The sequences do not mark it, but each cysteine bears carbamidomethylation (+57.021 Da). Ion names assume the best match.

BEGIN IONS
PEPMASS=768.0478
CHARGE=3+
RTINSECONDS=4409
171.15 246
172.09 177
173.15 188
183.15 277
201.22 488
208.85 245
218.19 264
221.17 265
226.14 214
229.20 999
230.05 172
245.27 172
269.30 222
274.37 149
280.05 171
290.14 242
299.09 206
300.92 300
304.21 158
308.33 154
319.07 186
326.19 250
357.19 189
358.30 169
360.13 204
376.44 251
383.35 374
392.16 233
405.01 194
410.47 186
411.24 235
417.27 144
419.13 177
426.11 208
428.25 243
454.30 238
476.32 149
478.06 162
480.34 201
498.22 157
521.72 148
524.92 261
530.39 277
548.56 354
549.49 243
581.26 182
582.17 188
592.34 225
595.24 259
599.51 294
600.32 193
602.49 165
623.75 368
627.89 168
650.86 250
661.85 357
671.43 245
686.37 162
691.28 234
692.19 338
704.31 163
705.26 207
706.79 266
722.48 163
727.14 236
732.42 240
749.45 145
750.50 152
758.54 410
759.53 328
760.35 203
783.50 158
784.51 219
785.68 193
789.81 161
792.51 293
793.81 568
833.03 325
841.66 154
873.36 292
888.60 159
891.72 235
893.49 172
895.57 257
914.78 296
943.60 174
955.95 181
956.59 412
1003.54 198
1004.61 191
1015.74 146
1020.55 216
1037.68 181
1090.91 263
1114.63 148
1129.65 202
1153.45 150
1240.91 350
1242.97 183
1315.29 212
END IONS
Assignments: 476.32 (y4+), 792.51 (y8+), 891.72 (y9+ +V), 1240.91 (y12+ +HVL), 793.81 (y15++ +PTM[Oxidation]), 1037.68 (y19++), 692.19 (y19+++), 229.20 (b2+ +VE), 392.16 (b3+ +Y), 706.79 (b12++), 833.03 (b15-H2O++), 201.22 (a2+), 602.49 (b5+ or y6-H2O+), 784.51 (b14++ or y15-H2O++)
Rank 1: VEYPIDPTM[Oxidation]HVLVGDGSEVTK
Posterior probability: 95%
PTMs: oxidation on M9
Chemical formula: C101H160N24O35S
Share of listed intensity explained: 20%
From protein: DNA-directed RNA polymerase subunit beta' (rpoC, Q9RVW0)
Taxon: Deinococcus radiodurans

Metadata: The protease used was trypsin. The spectra were recorded with HCD fragmentation. Fragment tolerance: 0.5 m/z.